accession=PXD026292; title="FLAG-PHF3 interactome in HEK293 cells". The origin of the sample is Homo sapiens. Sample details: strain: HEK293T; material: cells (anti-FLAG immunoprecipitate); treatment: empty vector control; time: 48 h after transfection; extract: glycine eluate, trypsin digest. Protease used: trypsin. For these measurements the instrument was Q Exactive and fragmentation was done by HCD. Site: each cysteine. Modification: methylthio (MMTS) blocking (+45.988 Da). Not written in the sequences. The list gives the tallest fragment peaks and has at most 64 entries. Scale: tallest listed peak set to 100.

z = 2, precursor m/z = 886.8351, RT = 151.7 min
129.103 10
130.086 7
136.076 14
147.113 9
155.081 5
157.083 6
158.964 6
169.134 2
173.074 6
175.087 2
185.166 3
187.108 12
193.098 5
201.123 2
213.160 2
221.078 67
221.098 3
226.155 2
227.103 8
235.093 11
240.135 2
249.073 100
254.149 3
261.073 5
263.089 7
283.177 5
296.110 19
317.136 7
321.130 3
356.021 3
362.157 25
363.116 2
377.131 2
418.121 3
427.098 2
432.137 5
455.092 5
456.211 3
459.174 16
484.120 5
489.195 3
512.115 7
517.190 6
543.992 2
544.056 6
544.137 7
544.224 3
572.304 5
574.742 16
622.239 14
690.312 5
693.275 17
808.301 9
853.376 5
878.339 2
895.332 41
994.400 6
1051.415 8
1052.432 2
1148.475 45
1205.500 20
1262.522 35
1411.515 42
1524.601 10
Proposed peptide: CVICGGPGVSDAYYCK
Conf.: 99%
Mods: only the fixed ones; Formula: C73H113N17O22S6; Theoretical neutral mass: 1771.6570 Da; Error: -0.8 ppm; Cleavages seen: 14 of 15; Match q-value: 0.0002; Species: Homo sapiens; Precursor neutral mass: 1771.656 Da; Order not fixed by the main ion series: C1-V2
Ion assignments:
  147.113 y1
  296.110 y2
  459.174 y3
  622.239 y4
  693.275 y5
  808.301 y6
  895.332 y7
  994.400 y8
  1051.415 y9
  1148.475 y10
  574.742 y10++
  1205.500 y11
  1262.522 y12
  1411.515 y13
  1524.601 y14
  249.073 b2
  362.157 b3
  878.339 b9
  129.103 y1-H2O
  130.086 y1-NH3
  489.195 y8-NH3++
  221.078 a2
  155.081 internal-GP
  185.166 internal-VI-CO
  187.108 internal-VS
  213.160 internal-VI
  235.093 internal-IC-CO
  254.149 internal-PGV
  263.089 internal-IC
  377.131 internal-ICGG
  456.211 internal-PGVSD
  136.076 immonium Y